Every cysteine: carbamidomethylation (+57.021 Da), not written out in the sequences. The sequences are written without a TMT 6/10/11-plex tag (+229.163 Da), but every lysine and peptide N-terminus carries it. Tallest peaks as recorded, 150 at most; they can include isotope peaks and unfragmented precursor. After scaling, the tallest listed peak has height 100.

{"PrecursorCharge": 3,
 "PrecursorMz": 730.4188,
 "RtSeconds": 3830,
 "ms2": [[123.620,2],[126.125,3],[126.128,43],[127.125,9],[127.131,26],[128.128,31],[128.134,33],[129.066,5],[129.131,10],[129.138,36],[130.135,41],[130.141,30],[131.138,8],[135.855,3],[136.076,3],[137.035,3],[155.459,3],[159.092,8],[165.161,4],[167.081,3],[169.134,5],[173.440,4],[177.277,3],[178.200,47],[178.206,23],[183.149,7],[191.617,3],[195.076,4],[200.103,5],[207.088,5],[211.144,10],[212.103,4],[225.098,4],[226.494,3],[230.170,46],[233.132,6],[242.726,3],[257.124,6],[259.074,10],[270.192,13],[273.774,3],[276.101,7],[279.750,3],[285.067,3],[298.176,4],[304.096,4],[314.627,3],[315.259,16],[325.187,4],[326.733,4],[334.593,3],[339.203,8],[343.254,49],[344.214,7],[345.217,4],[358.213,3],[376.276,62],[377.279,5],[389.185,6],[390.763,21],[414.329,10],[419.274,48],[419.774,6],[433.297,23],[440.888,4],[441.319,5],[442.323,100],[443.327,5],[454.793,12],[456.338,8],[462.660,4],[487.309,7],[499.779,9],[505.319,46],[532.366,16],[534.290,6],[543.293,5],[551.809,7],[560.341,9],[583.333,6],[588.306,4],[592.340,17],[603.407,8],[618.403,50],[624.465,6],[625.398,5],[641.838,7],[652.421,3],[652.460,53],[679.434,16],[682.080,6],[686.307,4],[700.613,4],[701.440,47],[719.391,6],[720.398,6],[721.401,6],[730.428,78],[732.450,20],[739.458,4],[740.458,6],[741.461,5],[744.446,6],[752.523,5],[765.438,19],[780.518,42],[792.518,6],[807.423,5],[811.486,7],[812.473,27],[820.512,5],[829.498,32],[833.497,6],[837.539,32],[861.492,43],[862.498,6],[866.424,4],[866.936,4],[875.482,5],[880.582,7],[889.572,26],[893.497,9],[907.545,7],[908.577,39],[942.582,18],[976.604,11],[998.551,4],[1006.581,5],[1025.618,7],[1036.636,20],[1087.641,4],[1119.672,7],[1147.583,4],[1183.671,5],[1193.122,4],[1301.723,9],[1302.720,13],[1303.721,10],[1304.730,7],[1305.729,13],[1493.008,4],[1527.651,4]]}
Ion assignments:
mz,ion
376.276,y(1) +K
505.319,y(2) +E
618.403,y(3) +L
765.438,y(4) +M[Oxidation]
893.497,y(5) +Q
1006.581,y(6) +L
343.254,b(1) +I
442.323,b(2) +V
652.460,b(4) +PL
780.518,b(5) +Q
837.539,b(6) +G
908.577,b(7) +A
1036.636,b(8) +Q
1183.671,b(9) +M[Oxidation]
487.309,y(2)-18
701.440,y(4)-64
829.498,y(5)-64
875.482,y(5)-18
942.582,y(6)-64
820.512,b(6)-17
1119.672,b(9)-64
315.259,a(1)
414.329,a(2)
624.465,a(4)
752.523,a(5)
880.582,a(7)
257.124,int QGA
339.203,int PLQ
389.185,int QM[Oxidation]L
230.170,cleaved tag
126.125,tag reporter
126.128,tag reporter
127.125,tag reporter
127.131,tag reporter
128.128,tag reporter
128.134,tag reporter
129.131,tag reporter
129.138,tag reporter
130.135,tag reporter
130.141,tag reporter
131.138,tag reporter
377.279,y(1) M+1
443.327,b(2) M+1
Proposed peptide: IVPLQGAQM[Oxidation]LQM[Oxidation]LEK [0.99]
PTMs: oxidation on M9 and oxidation on M12
Chemical formula: C91[13C]8H171N21[15N]2O27S2
Intensity explained: 54%
Taxon: Mus musculus
Measured neutral mass: 2188.235 Da
Stretches of unproven order: P3-L4

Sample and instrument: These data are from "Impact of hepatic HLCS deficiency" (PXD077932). This sample is of Mus musculus origin. The sample: run type: fraction series; material: liver; genotype: Hlcs floxed; time: 24 h fasted; tmt mix: eGFP-injected control and iCre-injected Hlcs liver knockout; fraction: 11. Proteolytic enzyme: trypsin. Instrument: Orbitrap Fusion Lumos (fragmentation by HCD).